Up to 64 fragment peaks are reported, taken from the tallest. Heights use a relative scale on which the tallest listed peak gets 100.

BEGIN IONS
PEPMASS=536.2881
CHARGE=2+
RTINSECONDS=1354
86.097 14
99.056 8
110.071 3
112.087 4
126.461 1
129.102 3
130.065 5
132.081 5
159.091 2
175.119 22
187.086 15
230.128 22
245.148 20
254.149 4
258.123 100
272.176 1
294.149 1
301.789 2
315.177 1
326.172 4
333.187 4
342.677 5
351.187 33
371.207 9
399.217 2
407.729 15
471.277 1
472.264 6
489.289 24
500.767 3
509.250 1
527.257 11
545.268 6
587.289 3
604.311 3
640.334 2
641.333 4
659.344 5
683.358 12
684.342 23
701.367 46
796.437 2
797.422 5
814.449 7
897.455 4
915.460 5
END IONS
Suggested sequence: AWLPDTGRR
Estimated probability: 0.95
Other candidates: none found
Modified residues: none | Formula: C47H74N16O13 | Bond coverage: 6 of 8 | Protein: alpha-glucosidase (SMACR_08406, A0A8S8ZKS2) | Location: 999-1007 | Observed mass: 1070.562 Da
Assigned peaks: 258.123 -> b2, 701.367 -> y6, 351.187 -> y6++, 489.289 -> y4, 175.119 -> y1, 230.128 -> a2, 245.148 -> y4++, 407.729 -> y7++, 86.097 -> Imm-L/I, 683.358 -> y6-H2O, 527.257 -> internal PDTGR, 371.207 -> b3, 814.449 -> y7, 472.264 -> y4-NH3, 797.422 -> y7-NH3, 342.677 -> y6-NH3++, 112.087 -> Imm-R-NH3, 897.455 -> b8, 326.172 -> internal LPD, 604.311 -> y5, 500.767 -> y8++, 587.289 -> y5-NH3, 159.091 -> Imm-W, 399.217 -> y7-NH3++, 796.437 -> y7-H2O, 471.277 -> y4-H2O, 315.177 -> internal TGR, 294.149 -> y5-NH3++

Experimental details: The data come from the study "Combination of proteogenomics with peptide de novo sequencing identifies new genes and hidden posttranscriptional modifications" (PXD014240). Sample: Sordaria macrospora. Experimental condition: strain: R19027 (wild type); genotype: wild type; genome: PRJNA391581; material: mycelium; time: 7 days; medium: BMM liquid medium; method: trypsin digestion, pH 8. Digested with trypsin.